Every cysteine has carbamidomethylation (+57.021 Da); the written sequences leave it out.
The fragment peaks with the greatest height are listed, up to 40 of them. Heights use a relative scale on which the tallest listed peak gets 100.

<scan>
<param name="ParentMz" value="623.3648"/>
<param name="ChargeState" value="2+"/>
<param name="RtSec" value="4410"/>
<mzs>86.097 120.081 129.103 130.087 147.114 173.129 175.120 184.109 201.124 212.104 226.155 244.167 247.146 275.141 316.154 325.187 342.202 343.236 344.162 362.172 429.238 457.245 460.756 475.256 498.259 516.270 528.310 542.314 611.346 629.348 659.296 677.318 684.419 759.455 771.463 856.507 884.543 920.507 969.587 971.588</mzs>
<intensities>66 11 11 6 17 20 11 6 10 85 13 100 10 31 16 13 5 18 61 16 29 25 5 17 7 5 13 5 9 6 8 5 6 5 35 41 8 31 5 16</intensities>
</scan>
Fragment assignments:
  147.11 y1 +K
  244.17 y2 +P
  343.24 y3 +V
  771.46 y7
  884.54 y8 +I
  971.59 y9 +S
  275.14 b2 +(fo)-FV
  362.17 b3 +S
  475.26 b4 +I
  677.32 b6 +SD
  129.10 y1-18
  130.09 y1-17
  226.16 y2-18
  344.16 b3-18
  457.25 b4-18
  659.30 b6-18
  247.15 a2
  173.13 SI-28 internal
  201.12 SI internal
  316.15 ISD internal
  342.20 DLL internal
  429.24 ISDL internal
  86.10 imm(L/I)
  120.08 imm(F)
Sequences that fit:
#1 (fo)-FVSISDLLVPK 0.90
Mods: formylation on the N-terminus
Formula: C59H96N12O17
Share of listed intensity explained: 69%
Bonds covered: 7 of 10
Protein's organism: Homo sapiens
Precursor neutral mass: 1244.715 Da
Stretches of unproven order: F1-V2, S5-D6

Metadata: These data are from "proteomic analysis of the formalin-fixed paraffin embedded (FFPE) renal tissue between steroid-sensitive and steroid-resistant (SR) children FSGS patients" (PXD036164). Sample organism: Homo sapiens. Experimental condition: material: kidney biopsy, formalin-fixed paraffin-embedded; clinical group: focal segmental glomerulosclerosis (children). enzyme=trypsin. Data were collected with HCD fragmentation on Q Exactive HF.